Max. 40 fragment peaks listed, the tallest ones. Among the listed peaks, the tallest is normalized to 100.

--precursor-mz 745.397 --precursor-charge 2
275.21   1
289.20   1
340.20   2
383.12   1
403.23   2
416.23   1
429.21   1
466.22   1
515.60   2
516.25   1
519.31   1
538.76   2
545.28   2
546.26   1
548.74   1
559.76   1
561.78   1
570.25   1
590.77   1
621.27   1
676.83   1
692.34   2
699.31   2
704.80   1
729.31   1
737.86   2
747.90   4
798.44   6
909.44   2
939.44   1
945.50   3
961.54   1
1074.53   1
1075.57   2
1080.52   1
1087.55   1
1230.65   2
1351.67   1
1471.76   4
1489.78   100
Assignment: KMGVEFPQAVIDR
Probability: 0.90
Calculated monoisotopic mass: 1488.7759 Da
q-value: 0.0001
Protein: ABC transporter, periplasmic substrate-binding protein, hypothetical (BruAb1_2028, Q57AK5)
Protein's organism: Brucella abortus
Precursor neutral mass: 1488.779 Da
Stretches of unproven order: K1-M2, G3-V4, P7-V10, I11-R13
Peak annotations:
275.21   1 ?
289.20   1 ?
340.20   2 ?
383.12   1 ?
403.23   2 y(3)
416.23   1 b(4)
429.21   1 ?
466.22   1 ?
515.60   2 ?
516.25   1 ?
519.31   1 ?
538.76   2 ?
545.28   2 b(5)
546.26   1 ?
548.74   1 ?
559.76   1 ?
561.78   1 ?
570.25   1 ?
590.77   1 ?
621.27   1 ?
676.83   1 ?
692.34   2 b(6)
699.31   2 ?
704.80   1 ?
729.31   1 ?
737.86   2 ?
747.90   4 ?
798.44   6 y(7)
909.44   2 ?
939.44   1 ?
945.50   3 y(8)
961.54   1 ?
1074.53   1 ?
1075.57   2 ?
1080.52   1 ?
1087.55   1 b(10)
1230.65   2 y(11)
1351.67   1 ?
1471.76   4 ?
1489.78   100 p

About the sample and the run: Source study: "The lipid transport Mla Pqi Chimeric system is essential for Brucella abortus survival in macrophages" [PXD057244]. The biological material was derived from Brucella abortus. Recorded for this sample: material: cell lysate; extract: Strep-tag affinity pull-down of MpcA (MagStrep XT beads). The digestion used trypsin. Source instrument: timsTOF Pro.